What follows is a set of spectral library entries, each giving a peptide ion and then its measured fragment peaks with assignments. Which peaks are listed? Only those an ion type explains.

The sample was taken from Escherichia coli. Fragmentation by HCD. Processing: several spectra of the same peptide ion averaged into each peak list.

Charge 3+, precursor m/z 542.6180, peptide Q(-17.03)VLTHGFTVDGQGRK
pico 120.082 intens. 20 "immonium F", pico 129.103 intens. 40 "y1-H2O+", pico 147.114 intens. 9 "y1+", pico 173.129 intens. 13 "TV-CO internal", pico 183.114 intens. 24 "a2+", pico 187.145 intens. 7 "LT-CO internal", pico 195.089 intens. 12 "HG internal", pico 201.124 intens. 11 "TV internal"
pico 215.140 intens. 6 "LT internal", pico 236.139 intens. 8 "y4-NH3++", pico 239.115 intens. 12 "TH internal", pico 264.651 intens. 11 "y5-NH3++", pico 273.163 intens. 42 "y5++", pico 324.193 intens. 9 "b3+", pico 330.676 intens. 20 "y6++", pico 360.238 intens. 25 "y3+"
pico 380.212 intens. 7 "y7++", pico 434.224 intens. 11 "b8++", pico 434.893 intens. 6 "y12+++", pico 488.297 intens. 11 "y4+", pico 528.294 intens. 13 "y5-NH3+", pico 532.780 intens. 14 "y10++", pico 534.307 intens. 11 "a5+", pico 536.618 intens. 7 "precursor-H2O+++"
pico 545.318 intens. 77 "y5+", pico 562.301 intens. 16 "b5+", pico 592.305 intens. 7 "y11-H2O++", pico 601.309 intens. 23 "y11++", pico 619.322 intens. 23 "b6+", pico 642.334 intens. 11 "y6-H2O+", pico 643.321 intens. 15 "y6-NH3+", pico 651.835 intens. 11 "y12++"
pico 660.346 intens. 100 "y6+", pico 738.397 intens. 13 "a7+", pico 759.415 intens. 17 "y7+", pico 766.391 intens. 37 "b7+", pico 849.429 intens. 59 "b8-H2O+", pico 860.463 intens. 8 "y8+", pico 867.440 intens. 31 "b8+", pico 1064.553 intens. 10 "y10+"
pico 1081.538 intens. 8 "b10+"
Confidence: firm, 99%

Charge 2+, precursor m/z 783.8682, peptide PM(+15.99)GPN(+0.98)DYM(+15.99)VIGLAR
pico 112.087 intens. 8 "immonium R-NH3", pico 136.076 intens. 28 "immonium Y", pico 158.093 intens. 12 "y1-NH3+", pico 175.119 intens. 81 "y1+", pico 181.097 intens. 91 "b2-CH4SO+", pico 217.101 intens. 13 "a2+", pico 238.119 intens. 25 "b3-CH4SO+", pico 245.096 intens. 100 "b2+"
pico 246.156 intens. 21 "y2+", pico 302.117 intens. 32 "b3+", pico 328.113 intens. 12 "PN(+0.98)D internal", pico 359.240 intens. 11 "y3+", pico 385.138 intens. 8 "GPN(+0.98)D internal", pico 416.262 intens. 63 "y4+", pico 514.202 intens. 9 "b5+", pico 529.346 intens. 47 "y5+"
pico 601.317 intens. 19 "y11-CH4SO++", pico 628.415 intens. 34 "y6+", pico 633.319 intens. 18 "y11++", pico 711.452 intens. 47 "y7-CH4SO+", pico 775.453 intens. 16 "y7+", pico 874.514 intens. 81 "y8-CH4SO+", pico 938.519 intens. 20 "y8+", pico 939.510 intens. 9 "y8+ isotope"
pico 989.541 intens. 53 "y9-CH4SO+", pico 1053.543 intens. 15 "y9+", pico 1104.569 intens. 46 "y10-CH4SO+", pico 1168.578 intens. 13 "y10+", pico 1201.626 intens. 27 "y11-CH4SO+", pico 1258.652 intens. 64 "y12-CH4SO+", pico 1322.642 intens. 10 "y12+"
Confidence: firm, 99%

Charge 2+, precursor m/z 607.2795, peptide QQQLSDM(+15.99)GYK
pico 101.071 intens. 70 "a1+", pico 129.102 intens. 71 "y1-H2O+", pico 130.086 intens. 55 "y1-NH3+", pico 136.076 intens. 70 "immonium Y", pico 147.113 intens. 94 "y1+", pico 173.129 intens. 12 "LS-CO internal", pico 201.124 intens. 13 "LS internal", pico 239.114 intens. 59 "b2-H2O+"
pico 240.098 intens. 100 "b2-NH3+", pico 257.125 intens. 32 "b2+", pico 263.070 intens. 8 "DM(+15.99) internal", pico 310.177 intens. 29 "y2+", pico 350.103 intens. 8 "SDM(+15.99) internal", pico 367.169 intens. 14 "b3-H2O+", pico 368.158 intens. 42 "b3-NH3+", pico 407.123 intens. 11 "SDM(+15.99)G internal"
pico 450.235 intens. 56 "y4-CH4SO+", pico 480.257 intens. 13 "b4-H2O+", pico 514.233 intens. 27 "y4+", pico 565.262 intens. 24 "y5-CH4SO+", pico 629.261 intens. 15 "y5+", pico 652.294 intens. 76 "y6-CH4SO+", pico 682.316 intens. 24 "b6-H2O+", pico 716.291 intens. 42 "y6+"
pico 765.376 intens. 38 "y7-CH4SO+", pico 829.375 intens. 19 "y7+", pico 893.437 intens. 14 "y8-CH4SO+", pico 940.413 intens. 10 "y8-NH3+", pico 957.440 intens. 10 "y8+"
Confidence: firm, 99%